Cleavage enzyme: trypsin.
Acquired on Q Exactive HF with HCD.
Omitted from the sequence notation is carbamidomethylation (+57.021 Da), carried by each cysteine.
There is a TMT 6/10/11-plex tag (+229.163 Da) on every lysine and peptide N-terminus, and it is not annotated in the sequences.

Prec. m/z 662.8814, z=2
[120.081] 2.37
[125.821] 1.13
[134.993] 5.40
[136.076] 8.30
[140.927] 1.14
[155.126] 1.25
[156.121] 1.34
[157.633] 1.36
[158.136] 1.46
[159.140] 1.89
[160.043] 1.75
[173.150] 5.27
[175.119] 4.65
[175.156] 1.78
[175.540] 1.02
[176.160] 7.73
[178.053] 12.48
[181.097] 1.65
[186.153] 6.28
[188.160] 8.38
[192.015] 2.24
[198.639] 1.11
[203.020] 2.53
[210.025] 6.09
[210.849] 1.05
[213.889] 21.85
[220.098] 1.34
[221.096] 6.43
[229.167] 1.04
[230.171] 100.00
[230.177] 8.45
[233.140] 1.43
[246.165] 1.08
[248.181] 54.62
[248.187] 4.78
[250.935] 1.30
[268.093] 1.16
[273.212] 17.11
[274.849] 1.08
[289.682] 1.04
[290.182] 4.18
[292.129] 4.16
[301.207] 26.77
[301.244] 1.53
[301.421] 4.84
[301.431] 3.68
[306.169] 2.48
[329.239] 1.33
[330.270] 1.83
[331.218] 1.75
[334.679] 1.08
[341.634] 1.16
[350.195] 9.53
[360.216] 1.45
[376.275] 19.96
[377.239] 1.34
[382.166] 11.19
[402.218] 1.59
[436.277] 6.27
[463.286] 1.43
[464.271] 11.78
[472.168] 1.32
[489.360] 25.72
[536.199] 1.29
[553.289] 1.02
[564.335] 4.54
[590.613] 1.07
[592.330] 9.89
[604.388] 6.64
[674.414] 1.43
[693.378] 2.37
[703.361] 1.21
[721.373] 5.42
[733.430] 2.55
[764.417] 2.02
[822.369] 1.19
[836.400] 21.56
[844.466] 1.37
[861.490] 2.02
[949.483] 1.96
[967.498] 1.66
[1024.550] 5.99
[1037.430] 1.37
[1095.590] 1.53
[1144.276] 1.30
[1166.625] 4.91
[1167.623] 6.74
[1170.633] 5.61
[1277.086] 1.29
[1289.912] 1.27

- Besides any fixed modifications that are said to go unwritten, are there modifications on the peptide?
  Negative.

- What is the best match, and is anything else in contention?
  AYQEDLK
Probability: 99%

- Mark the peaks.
  Imm-Y = 136.076, tag ion = 230.171, a1 = 273.212, b1 = 301.207, y1 = 376.275, a2 = 436.277, b2 = 464.271, y2 = 489.360, internal-YQED = 536.199, a3 = 564.335, b3 = 592.330, y3 = 604.388, a4 = 693.378, b4-18 = 703.361, b4 = 721.373, y4 = 733.430, b5 = 836.400, y5-17 = 844.466, y5 = 861.490, b6 = 949.483, y6 = 1024.550

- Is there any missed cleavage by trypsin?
  No.